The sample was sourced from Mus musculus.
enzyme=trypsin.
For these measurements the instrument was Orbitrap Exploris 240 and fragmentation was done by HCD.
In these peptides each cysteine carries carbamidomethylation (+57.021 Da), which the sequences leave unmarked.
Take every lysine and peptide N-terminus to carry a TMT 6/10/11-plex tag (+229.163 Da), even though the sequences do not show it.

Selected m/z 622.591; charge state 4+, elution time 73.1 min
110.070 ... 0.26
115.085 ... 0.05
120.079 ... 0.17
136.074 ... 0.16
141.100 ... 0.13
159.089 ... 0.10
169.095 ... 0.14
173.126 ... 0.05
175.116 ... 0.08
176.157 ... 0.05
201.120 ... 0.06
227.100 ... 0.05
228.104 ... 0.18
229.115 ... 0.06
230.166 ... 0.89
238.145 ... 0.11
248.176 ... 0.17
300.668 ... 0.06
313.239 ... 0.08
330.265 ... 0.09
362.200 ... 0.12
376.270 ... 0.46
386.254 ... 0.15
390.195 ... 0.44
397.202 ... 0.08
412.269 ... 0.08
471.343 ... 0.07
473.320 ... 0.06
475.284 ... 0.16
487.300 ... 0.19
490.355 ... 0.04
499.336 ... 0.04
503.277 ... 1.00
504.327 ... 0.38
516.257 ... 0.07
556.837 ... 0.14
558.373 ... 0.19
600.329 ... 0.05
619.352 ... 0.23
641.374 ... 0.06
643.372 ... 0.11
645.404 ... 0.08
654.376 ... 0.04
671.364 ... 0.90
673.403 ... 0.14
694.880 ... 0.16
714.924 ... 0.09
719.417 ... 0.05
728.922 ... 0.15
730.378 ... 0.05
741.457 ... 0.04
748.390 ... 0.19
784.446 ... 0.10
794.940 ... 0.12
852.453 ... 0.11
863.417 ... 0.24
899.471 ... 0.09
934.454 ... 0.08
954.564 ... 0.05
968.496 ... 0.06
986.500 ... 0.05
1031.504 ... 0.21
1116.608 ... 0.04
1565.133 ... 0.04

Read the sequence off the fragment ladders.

The precursor is at m/z 622.591, its charge is 4+, and its neutral mass is 2486.335 Da.

y ladder, read from the C-terminal end, beginning with water plus a proton (19.018):
y1 376.270: +357.252 = K(+229.16)
y2 504.327: +128.057 = Q
y3 619.352: +115.025 = D
y4 748.390: +129.038 = E
y5 863.417: +115.027 = possibly D
y6 934.454: +71.037 = A
y7 1031.504: +97.050 = P
Gap between the last y ion and the whole peptide (MH+): 1455.84 = a gap that this step does not resolve

The b-ion series, read from the N-terminus, with a start of 1.007 (one proton):
b1 390.195: +389.188 = C(+57.02) with the terminal +229.16
b2 503.277: +113.082 = L/I
b3 600.329: +97.052 = P
b4 671.364: +71.035 = A
b5 784.446: +113.082 = L/I
b6 899.471: +115.025 = D
b7 986.500: +87.029 = S

Joining the ladders at b 986.500 and y 1031.504: 470.35 = a gap, perhaps K(+229.16) + L/I

Combined: CLPALDS[gap 470.35]PA[gap 115.027]EDQK. These steps give only the mass of each gap. L = Leu or Ile.

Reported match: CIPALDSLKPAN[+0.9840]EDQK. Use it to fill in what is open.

LK[+229.1629] accounts for the 470.35 gap (calc. 470.342).
N[+0.9840] accounts for the 115.027 gap (calc. 115.027).
Its calculated mass is 2486.366 Da, and the precursor gives 2486.335.

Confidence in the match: 99%
Peak annotations:
376.270  y1
504.327  y2
619.352  y3
748.390  y4
863.417  y5
934.454  y6
1031.504  y7
516.257  y7^2
694.880  y8^2
794.940  y10^2
852.453  y11^2
390.195  b1
503.277  b2
600.329  b3
671.364  b4
784.446  b5
899.471  b6
986.500  b7
728.922  b9^2
487.300  y2-17
730.378  y4-18
968.496  b7-18
362.200  a1
475.284  a2
643.372  a4
141.100  PA-28 internal
169.095  PA internal
173.126  SL-28 internal
201.120  SL internal
229.115  LD internal
397.202  PALD internal
471.343  LK internal
558.373  SLK internal
641.374  KPAN[+0.9840] internal
230.166  intact tag